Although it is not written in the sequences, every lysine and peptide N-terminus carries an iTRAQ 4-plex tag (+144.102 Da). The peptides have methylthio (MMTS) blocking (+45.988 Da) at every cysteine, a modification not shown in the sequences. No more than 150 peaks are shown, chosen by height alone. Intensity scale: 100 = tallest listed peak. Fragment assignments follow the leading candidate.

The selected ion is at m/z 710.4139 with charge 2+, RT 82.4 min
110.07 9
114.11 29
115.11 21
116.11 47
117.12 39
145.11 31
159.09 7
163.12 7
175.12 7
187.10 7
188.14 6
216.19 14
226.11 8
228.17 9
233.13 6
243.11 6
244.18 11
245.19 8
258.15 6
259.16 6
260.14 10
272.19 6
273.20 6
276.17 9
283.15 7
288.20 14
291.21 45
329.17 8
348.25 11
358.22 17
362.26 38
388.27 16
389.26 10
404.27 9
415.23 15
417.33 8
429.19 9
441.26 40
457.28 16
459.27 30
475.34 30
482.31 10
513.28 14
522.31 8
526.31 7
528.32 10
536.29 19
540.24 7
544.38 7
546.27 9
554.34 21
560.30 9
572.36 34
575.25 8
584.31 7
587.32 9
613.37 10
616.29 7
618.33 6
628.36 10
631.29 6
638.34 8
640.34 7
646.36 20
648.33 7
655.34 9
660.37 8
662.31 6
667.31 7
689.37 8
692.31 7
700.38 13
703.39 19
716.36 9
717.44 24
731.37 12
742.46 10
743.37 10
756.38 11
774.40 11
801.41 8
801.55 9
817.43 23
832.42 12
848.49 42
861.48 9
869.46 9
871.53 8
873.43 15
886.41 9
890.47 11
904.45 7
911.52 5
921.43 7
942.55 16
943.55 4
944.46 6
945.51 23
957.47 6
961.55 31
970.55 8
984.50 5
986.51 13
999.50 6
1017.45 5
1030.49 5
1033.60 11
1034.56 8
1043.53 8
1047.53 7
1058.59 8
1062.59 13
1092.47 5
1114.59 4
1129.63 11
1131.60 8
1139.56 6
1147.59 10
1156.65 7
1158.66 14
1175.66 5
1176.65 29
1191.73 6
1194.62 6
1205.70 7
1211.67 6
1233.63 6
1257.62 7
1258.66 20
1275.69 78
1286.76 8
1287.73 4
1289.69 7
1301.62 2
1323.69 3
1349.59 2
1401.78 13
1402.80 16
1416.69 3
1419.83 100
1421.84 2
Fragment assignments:
m/z 114.11: reporter ion
m/z 115.11: reporter ion
m/z 116.11: reporter ion
m/z 117.12: reporter ion
m/z 145.11: whole tag
m/z 216.19: a1
m/z 244.18: b1
m/z 291.21: y1
m/z 358.22: b2
m/z 362.26: y2
m/z 441.26: b3-H2O
m/z 459.27: b3
m/z 475.34: y3
m/z 554.34: b4-H2O
m/z 572.36: b4
m/z 703.39: b5
m/z 717.44: y5
m/z 817.43: b6
m/z 848.49: y6
m/z 945.51: b7
m/z 961.55: y7
m/z 1058.59: b8
m/z 1062.59: y8
m/z 1129.63: b9
m/z 1158.66: y9-H2O
m/z 1176.65: y9
m/z 1419.83: precursor
Putative peptide: VNTLMNQIAK
Match confidence: 0.99
Next best: n/a
Mass error: -1.9 ppm
Explained intensity: 43%
Bond coverage: 9 of 9
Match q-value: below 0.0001
Source protein: Cytochrome C552 (DN052_11970, A0A2W1K3C0)
Measured neutral mass: 1418.813 Da
Residues whose order the peaks leave open: none

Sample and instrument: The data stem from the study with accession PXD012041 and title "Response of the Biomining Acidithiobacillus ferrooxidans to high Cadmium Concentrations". Sample source (organism): Acidithiobacillus ferrooxidans ATCC 53993. Digest: trypsin. Spectrometer: TripleTOF 5600.